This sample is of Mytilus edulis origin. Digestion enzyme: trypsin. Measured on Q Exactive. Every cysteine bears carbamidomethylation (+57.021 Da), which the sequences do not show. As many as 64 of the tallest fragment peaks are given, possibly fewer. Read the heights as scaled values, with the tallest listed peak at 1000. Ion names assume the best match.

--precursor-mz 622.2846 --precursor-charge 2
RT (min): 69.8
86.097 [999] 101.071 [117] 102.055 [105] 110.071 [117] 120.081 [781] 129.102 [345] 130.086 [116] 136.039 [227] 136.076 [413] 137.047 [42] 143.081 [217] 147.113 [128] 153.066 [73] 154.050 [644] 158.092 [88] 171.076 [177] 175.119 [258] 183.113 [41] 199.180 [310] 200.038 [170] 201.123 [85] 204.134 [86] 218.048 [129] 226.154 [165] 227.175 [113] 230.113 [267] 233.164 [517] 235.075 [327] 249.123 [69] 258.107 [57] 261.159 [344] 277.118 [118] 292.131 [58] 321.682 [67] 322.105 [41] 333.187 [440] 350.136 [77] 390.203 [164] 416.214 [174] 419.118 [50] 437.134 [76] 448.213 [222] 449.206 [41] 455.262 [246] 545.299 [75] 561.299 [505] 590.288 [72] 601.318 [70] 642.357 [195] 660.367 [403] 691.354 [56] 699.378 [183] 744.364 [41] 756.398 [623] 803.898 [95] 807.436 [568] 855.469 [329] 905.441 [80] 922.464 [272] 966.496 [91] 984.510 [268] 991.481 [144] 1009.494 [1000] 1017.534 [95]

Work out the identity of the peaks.
| m/z | ion |
|---|---|
| 175.119 | y(1) |
| 333.187 | y(3) |
| 448.213 | y(4) |
| 561.299 | y(5) |
| 660.367 | y(6) |
| 807.436 | y(7) |
| 922.464 | y(8) |
| 1009.494 | y(9) |
| 235.075 | b(2) |
| 322.105 | b(3) |
| 437.134 | b(4) |
| 158.092 | y(1)-NH3 |
| 642.357 | y(6)-H2O |
| 321.682 | y(6)-H2O²⁺ |
| 905.441 | y(8)-NH3 |
| 991.481 | y(9)-H2O |
| 171.076 | b(2)-CH4SO |
| 258.107 | b(3)-CH4SO |
| 590.288 | parent-CH4SO²⁺ |
| 350.136 | internal SDF |
| 449.206 | internal SDFV |
| 86.097 | imm. L/I |
| 120.081 | imm. F |

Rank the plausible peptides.
  SM(ox)SDFVLDSAR, 99%